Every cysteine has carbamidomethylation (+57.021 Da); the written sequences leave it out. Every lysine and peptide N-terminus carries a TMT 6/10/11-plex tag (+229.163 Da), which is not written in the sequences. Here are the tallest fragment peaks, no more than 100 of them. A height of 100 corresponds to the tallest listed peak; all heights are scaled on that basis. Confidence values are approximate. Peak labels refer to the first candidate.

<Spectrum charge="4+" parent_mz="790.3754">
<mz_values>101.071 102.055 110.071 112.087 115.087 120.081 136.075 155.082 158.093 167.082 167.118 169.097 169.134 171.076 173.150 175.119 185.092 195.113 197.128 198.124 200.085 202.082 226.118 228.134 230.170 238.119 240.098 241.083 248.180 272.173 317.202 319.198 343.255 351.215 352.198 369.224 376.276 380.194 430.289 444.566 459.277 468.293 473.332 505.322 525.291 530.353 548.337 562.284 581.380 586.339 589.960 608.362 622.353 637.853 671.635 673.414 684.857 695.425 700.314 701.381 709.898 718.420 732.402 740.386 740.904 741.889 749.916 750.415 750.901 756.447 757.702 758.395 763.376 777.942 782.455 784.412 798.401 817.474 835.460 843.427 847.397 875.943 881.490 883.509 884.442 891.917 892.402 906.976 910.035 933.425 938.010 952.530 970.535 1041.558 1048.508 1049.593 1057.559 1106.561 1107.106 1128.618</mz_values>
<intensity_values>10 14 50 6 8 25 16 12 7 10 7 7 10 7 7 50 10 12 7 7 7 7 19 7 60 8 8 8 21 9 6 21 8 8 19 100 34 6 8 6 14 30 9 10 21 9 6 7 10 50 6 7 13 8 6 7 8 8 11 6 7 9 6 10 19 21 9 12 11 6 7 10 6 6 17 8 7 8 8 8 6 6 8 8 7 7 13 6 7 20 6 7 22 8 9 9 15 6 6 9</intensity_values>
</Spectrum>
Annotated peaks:
112.087,Imm-R-NH3
158.093,y1-NH3
175.119,y1
230.170,tag ion
272.173,y2
351.215,y3-H2O
352.198,y3-NH3
369.224,y3
430.289,b2
468.293,y4
581.380,y5
586.339,b4-H3PO4
695.425,y6
700.314,b10²⁺
782.455,y7
847.397,b14-H2O²⁺
881.490,b7-H3PO4
883.509,y8
891.917,b15²⁺
933.425,b16-H2O²⁺
952.530,y9-H2O
970.535,y9
1048.508,b8-H3PO4
1057.559,y10
1128.618,y11
Matches: {"TVSS[+79.9663]PPTS[+79.9663]PRPGSAATM[+15.9949]ASSTSNIVPPR": "more likely than not, 65%", "TVS[+79.9663]SPPTS[+79.9663]PRPGSAATM[+15.9949]ASSTSNIVPPR": "less likely, 15%", "TVSS[+79.9663]PPTSPRPGS[+79.9663]AATM[+15.9949]ASSTSNIVPPR": "less likely, 5%"}
Localization is not certain.

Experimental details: Species: Rattus norvegicus. The study asks how glucose stimulation changes protein phosphorylation and kinase activity over time in insulin-secreting rat beta-cells. INS-1E cells were exposed to high glucose (16.7 mM) or kept at low glucose (2.5 mM) for 5, 30 and 60 min. Samples were TMT10plex-multiplexed, so each run holds several conditions, and both phospho-enriched and non-enriched fractions were analysed. Enzyme used for proteolysis: trypsin. The experiment used LTQ Orbitrap Elite as its mass spectrometer.